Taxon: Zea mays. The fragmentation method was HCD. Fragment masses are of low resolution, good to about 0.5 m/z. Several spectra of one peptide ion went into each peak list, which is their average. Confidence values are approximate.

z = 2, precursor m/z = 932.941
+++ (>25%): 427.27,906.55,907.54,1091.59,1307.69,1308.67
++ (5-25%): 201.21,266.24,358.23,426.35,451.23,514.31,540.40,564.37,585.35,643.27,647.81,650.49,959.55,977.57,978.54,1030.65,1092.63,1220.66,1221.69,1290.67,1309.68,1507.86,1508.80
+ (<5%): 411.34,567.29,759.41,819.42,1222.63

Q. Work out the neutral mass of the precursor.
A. 1863.867 Da, from (m/z − 1.00728) × 2.

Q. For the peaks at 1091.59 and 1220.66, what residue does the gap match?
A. Delta = 129.07; match: glutamate (E) (residue mass 129.04).

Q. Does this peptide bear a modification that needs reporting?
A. No modification to report.

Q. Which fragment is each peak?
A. 451.23 y3 | 564.37 y4 | 906.55 y8 | 977.57 y9 | 1091.59 y10 | 1220.66 y11 | 1307.69 y12 | 1507.86 y14 | 358.23 b3 | 1290.67 y12-NH3 | 427.27 b4-H2O | 540.40 b5-H2O | 907.54 y8 iso1 | 978.54 y9 iso1 | 1092.63 y10 iso1 | 1221.69 y11 iso1 | 1308.67 y12 iso1 | 1508.80 y14 iso1

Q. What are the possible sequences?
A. EDISISENAPGGMIEFR (confident)

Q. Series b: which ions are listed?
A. b3.

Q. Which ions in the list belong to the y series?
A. y3, y4, y8, y9, y10, y11, y12 and y14.

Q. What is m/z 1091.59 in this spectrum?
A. Peak at m/z 1091.59, assigned y10: the last 10 residues (NAPGGMIEFR), charge 1+.